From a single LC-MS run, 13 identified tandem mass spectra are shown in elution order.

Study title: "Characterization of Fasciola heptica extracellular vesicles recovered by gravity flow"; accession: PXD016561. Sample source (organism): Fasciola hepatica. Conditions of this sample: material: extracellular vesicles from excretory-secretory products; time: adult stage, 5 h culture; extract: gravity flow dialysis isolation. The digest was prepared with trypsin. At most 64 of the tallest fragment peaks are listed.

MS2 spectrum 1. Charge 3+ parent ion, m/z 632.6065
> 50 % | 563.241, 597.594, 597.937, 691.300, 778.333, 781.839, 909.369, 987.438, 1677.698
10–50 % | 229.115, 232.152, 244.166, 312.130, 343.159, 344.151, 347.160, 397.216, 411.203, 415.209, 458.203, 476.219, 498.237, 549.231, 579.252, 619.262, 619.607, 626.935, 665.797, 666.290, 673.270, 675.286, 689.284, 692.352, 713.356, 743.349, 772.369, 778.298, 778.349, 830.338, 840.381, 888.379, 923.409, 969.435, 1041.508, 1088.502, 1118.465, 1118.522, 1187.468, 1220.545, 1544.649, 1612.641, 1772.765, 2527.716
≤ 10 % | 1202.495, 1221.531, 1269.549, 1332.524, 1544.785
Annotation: 476.22: y4, 563.24: y5, 691.30: y6, 778.33: y7, 909.37: y8, 312.13: b3, 411.20: b4, 498.24: b5, 987.44: b10, 1118.47: b11, 458.20: y4-H2O, 840.38: b9-H2O, 969.44: b10-H2O, 626.94: p-NH3 3+
Proposed peptide: SSHVSSVSSEMSQSEDGR
Match confidence: very likely
Other possibilities: n/a
Theoretical neutral mass: 1894.7963 Da
Cleavages seen: 8 of 17
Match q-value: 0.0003

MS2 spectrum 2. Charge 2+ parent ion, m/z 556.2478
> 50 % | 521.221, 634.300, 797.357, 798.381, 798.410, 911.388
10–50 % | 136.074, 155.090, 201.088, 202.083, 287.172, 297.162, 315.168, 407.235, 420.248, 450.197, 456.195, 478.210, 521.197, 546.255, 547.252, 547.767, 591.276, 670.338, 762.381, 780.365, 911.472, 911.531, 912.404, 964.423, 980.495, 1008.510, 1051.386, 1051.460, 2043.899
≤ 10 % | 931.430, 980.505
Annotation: 521.22: y4, 634.30: y5, 797.36: y6, 911.39: y7, 201.09: b2, 591.28: b5, 136.07: immonium Y
Proposed peptide: AENYLGC(+57.02)ER
Match confidence: near certain
Other possibilities: n/a
Theoretical neutral mass: 1110.4764 Da
Cleavages seen: 4 of 8
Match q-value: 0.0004

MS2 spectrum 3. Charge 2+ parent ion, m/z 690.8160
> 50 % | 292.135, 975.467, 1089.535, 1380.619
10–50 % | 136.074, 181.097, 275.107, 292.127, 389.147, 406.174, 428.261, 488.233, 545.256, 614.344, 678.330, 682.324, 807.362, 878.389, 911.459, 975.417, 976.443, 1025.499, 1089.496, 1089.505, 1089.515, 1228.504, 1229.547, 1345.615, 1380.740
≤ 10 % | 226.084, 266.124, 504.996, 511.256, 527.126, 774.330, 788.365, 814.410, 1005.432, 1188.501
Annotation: 678.33: y6, 807.36: y7, 878.39: y8, 975.47: y9, 488.23: y9 2+, 1089.50: y10, 545.26: y10 2+, 292.13: b2, 406.17: b3, 774.33: b7, 428.26: y4-CH4SO, 814.41: y8-CH4SO, 911.46: y9-CH4SO, 1025.50: y10-CH4SO, 275.11: b2-NH3, 389.15: b3-NH3, 1188.50: b11-H2O, 1380.62: p, 136.07: immonium Y
Proposed peptide: YQNPAEADGIM(+15.99)R
Match confidence: near certain
Other possibilities: n/a
Theoretical neutral mass: 1379.6140 Da
Cleavages seen: 6 of 11
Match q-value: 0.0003

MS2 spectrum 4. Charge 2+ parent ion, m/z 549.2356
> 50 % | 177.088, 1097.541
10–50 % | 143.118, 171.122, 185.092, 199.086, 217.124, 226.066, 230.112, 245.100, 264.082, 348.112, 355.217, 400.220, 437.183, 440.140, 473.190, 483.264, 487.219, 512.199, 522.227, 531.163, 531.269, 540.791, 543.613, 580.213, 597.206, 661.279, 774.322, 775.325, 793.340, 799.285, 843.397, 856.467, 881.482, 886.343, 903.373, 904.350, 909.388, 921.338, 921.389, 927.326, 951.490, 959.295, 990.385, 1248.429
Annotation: 177.09: y2, 597.21: y5, 400.22: b4, 921.39: b8, 483.26: b5-H2O, 903.37: b8-H2O, 143.12: a2
Proposed peptide: GIQTTC(+57.02)MESA
Match confidence: very likely
Other possibilities: n/a
Theoretical neutral mass: 1096.4529 Da
Cleavages seen: 3 of 9
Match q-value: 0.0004

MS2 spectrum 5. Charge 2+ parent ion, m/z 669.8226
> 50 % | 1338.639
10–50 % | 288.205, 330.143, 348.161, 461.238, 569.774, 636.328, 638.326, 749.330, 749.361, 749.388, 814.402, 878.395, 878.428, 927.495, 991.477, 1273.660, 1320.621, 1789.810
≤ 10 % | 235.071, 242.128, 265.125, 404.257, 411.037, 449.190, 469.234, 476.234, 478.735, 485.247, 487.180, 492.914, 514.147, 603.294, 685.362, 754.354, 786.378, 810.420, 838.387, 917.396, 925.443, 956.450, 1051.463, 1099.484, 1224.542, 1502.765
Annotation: 288.21: y2, 749.36: y7, 878.40: y8, 991.48: y9, 569.77: y10 2+, 348.16: b3, 461.24: b4, 1051.46: b10, 603.29: y5-H2O, 685.36: y7-CH4SO, 927.50: y9-CH4SO, 330.14: b3-H2O, 1338.64: p
Proposed peptide: ISM(+15.99)IEGAAM(+15.99)DLR
Match confidence: very likely
Other possibilities: n/a
Theoretical neutral mass: 1337.6319 Da
Cleavages seen: 5 of 11
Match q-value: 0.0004

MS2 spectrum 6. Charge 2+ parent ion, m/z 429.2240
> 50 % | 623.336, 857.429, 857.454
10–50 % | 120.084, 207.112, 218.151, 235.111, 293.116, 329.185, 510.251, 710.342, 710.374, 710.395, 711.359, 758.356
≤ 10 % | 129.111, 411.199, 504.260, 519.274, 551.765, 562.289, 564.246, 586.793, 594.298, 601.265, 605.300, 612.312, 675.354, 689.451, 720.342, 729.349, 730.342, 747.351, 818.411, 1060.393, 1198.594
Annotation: 218.15: y2, 510.25: y4, 623.34: y5, 710.37: y6, 235.11: b2, 329.19: y3-H2O, 207.11: a2, 293.12: YE internal, 120.08: immonium F
Proposed peptide: FSLYEAK
Match confidence: very likely
Other possibilities: n/a
Theoretical neutral mass: 856.4331 Da
Cleavages seen: 4 of 6
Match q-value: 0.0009

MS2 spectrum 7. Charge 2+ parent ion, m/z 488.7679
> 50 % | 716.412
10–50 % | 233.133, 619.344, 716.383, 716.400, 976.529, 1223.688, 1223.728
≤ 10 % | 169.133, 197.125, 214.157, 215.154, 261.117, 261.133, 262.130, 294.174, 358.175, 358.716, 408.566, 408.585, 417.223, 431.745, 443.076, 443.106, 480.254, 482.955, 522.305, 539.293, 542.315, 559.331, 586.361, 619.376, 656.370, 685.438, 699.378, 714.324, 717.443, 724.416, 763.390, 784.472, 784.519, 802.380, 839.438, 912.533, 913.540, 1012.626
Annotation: 522.31: y4, 619.34: y5, 716.41: y6, 358.18: b3, 699.38: y6-NH3, 233.13: a2, 480.25: p-NH3 2+, 976.53: p
Proposed peptide: M(+15.99)LPPTVFR
Match confidence: very likely
Other possibilities: n/a
Theoretical neutral mass: 975.5212 Da
Cleavages seen: 3 of 7
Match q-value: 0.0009

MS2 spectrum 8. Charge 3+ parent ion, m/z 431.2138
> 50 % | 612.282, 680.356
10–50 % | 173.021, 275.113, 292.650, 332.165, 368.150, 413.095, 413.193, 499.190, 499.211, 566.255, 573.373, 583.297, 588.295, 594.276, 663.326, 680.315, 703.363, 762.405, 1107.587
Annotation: 583.30: y4, 680.36: y5, 368.15: b3, 499.19: b4, 612.28: b5, 663.33: y5-NH3, 332.17: y5-NH3 2+, 594.28: b5-H2O
Proposed peptide: THEMIPNFFR
Match confidence: very likely
Other possibilities: n/a
Theoretical neutral mass: 1290.6179 Da
Cleavages seen: 4 of 9
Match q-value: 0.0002

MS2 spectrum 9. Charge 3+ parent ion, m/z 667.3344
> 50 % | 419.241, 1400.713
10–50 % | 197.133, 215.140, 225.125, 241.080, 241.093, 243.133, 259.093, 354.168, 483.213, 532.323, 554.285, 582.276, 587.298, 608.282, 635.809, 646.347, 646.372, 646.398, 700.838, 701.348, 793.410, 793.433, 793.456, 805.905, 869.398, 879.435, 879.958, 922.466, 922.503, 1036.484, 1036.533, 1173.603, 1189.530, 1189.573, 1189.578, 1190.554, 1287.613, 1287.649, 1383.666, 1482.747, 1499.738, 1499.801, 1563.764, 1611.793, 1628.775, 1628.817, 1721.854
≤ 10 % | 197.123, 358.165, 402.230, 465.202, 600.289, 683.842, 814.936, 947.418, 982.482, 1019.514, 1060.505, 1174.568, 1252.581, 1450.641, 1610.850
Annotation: 419.24: y3, 532.32: y4, 646.37: y5, 793.43: y6, 922.47: y7, 1036.53: y8, 1173.60: y9, 587.30: y9 2+, 1287.61: y10, 1400.71: y11, 1499.80: y12, 1628.82: y13, 879.44: y14 2+, 243.13: b2, 600.29: b5, 1019.51: y8-NH3, 635.81: y10-NH3 2+, 1383.67: y11-NH3, 1482.75: y12-NH3, 1611.79: y13-NH3, 805.91: y13-H2O 2+, 225.13: b2-H2O, 354.17: b3-H2O, 483.21: b4-H2O, 582.28: b5-H2O, 1060.51: b9-H2O, 1189.53: b10-H2O, 1190.55: b10-NH3, 1450.64: b12-H2O, 1563.76: b13-H2O, 215.14: a2, 259.09: EE internal
Proposed peptide: ELEEVLNHNEFNIPFR
Match confidence: near certain
Other possibilities: n/a
Theoretical neutral mass: 1998.9799 Da
Cleavages seen: 12 of 15
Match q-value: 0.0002

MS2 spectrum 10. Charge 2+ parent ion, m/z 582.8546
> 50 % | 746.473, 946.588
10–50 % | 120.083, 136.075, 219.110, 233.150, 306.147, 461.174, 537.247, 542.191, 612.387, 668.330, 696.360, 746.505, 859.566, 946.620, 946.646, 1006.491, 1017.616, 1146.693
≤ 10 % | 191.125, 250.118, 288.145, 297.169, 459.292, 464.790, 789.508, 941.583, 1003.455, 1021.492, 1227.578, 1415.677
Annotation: 746.47: y6, 859.57: y7, 946.59: y8, 1017.62: y9, 219.11: b2, 306.15: b3, 464.79: y8-H2O 2+, 120.08: immonium F, 136.08: immonium Y
Proposed peptide: FASIYPILLK
Match confidence: very likely
Other possibilities: n/a
Theoretical neutral mass: 1163.6954 Da
Cleavages seen: 4 of 9
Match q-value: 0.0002

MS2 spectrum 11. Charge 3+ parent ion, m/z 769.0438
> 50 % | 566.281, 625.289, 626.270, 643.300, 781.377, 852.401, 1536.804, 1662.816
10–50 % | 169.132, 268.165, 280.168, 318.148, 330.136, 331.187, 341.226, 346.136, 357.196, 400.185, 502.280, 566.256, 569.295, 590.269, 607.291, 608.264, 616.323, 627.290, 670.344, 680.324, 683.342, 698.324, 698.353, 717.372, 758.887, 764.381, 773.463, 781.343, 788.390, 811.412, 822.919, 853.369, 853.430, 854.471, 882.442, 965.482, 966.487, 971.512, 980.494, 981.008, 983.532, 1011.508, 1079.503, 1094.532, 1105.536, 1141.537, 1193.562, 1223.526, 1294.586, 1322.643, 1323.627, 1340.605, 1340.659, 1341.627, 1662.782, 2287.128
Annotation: 566.28: y4, 680.32: y5, 781.38: y6, 852.40: y7, 965.48: y8, 1094.53: y9, 1294.59: y11, 1662.82: y15, 980.49: y18 2+, 346.14: b4, 643.30: b7, 1011.51: b11, 1340.66: b14, 502.28: y4-CH4SO, 616.32: y5-CH4SO, 717.37: y6-CH4SO, 822.92: y15-H2O 2+, 625.29: b7-H2O, 626.27: b7-NH3, 1193.56: b13-H2O, 1322.64: b14-H2O, 1323.63: b14-NH3, 400.19: NSPT internal, 569.30: PGTIAE internal
Proposed peptide: GSNSPTVPGTIAEELATNPFM(+15.99)R
Match confidence: very likely
Other possibilities: n/a
Theoretical neutral mass: 2304.1056 Da
Cleavages seen: 9 of 21
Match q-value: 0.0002

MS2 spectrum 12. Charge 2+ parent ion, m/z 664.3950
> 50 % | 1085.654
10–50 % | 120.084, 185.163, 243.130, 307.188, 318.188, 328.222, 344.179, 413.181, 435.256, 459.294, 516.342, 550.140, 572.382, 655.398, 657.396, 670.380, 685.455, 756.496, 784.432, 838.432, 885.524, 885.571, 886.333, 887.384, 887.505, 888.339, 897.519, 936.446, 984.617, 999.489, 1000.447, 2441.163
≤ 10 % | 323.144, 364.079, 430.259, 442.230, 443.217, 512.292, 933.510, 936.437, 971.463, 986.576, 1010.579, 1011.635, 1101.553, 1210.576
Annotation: 459.29: y5, 572.38: y6, 685.46: y7, 756.50: y8, 885.52: y9, 984.62: y10, 1085.65: y11, 243.13: b2, 344.18: b3, 655.40: p-H2O 2+
Proposed peptide: LETVEALLLAGAK
Match confidence: near certain
Other possibilities: n/a
Theoretical neutral mass: 1326.7759 Da
Cleavages seen: 7 of 12
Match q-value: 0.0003

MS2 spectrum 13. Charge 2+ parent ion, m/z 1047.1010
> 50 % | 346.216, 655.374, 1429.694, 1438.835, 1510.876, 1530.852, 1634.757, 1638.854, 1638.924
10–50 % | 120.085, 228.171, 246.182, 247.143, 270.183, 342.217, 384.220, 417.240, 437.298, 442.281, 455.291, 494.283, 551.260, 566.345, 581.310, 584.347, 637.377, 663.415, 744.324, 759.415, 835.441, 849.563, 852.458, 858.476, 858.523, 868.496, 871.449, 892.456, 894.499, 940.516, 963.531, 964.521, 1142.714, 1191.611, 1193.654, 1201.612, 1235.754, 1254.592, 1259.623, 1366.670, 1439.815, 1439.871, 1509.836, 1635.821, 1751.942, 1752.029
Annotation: 246.18: y2, 759.42: y7, 1438.84: y14, 1509.84: y15, 1638.92: y16, 342.22: b4, 455.29: b5, 584.35: b6, 655.37: b7, 228.17: y2-H2O, 637.38: b7-H2O, 858.48: b18-NH3 2+
Proposed peptide: GGVKIEAPAEALVVGDLIDVK
Match confidence: very likely
Other possibilities: n/a
Theoretical neutral mass: 2092.1780 Da
Cleavages seen: 6 of 20
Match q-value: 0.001